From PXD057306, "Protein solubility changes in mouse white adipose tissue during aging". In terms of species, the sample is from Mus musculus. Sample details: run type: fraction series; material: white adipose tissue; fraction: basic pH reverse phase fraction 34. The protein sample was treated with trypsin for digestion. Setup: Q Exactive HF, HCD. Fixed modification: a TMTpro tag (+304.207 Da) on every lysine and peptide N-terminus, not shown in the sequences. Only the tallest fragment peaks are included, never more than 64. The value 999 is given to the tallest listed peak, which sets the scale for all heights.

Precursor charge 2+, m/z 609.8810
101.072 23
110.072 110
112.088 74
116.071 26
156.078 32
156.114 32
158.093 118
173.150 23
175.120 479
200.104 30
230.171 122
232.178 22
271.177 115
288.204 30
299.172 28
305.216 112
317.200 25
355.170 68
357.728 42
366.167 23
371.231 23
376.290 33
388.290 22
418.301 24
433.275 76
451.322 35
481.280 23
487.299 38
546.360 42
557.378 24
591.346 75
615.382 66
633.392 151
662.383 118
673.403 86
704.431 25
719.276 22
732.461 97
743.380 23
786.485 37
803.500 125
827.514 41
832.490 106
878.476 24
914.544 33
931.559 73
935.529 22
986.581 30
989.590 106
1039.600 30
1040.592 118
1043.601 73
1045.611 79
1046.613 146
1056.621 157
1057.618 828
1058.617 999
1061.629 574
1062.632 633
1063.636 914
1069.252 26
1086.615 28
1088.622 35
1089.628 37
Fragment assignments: immonium Q = 101.072 | immonium R-NH3 = 112.088 | y1-NH3 = 158.093 | y1 = 175.120 | y2-NH3 = 271.177 | y2 = 288.204 | int. VAQ = 299.172 | tag ion = 305.216 | int. LSVA = 371.231 | b1 = 433.275 | y4 = 487.299 | b2 = 546.360 | b3-H2O = 615.382 | b3 = 633.392 | y6 = 673.403 | b4 = 732.461 | y7 = 786.485 | b5 = 803.500 | b6 = 931.559
Candidate peptides:
* QLSVAQLR: 99%
Mods: only the fixed ones; Molecular formula: C47[13C]7H96N14[15N]2O15; Calculated monoisotopic mass: 1217.7417 Da; Precursor mass error: +4.7 ppm; Share of listed intensity explained: 23%; Backbone bonds with an ion: 7 of 7; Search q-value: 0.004; Measured neutral mass: 1217.747 Da; Residues the ladder does not order: none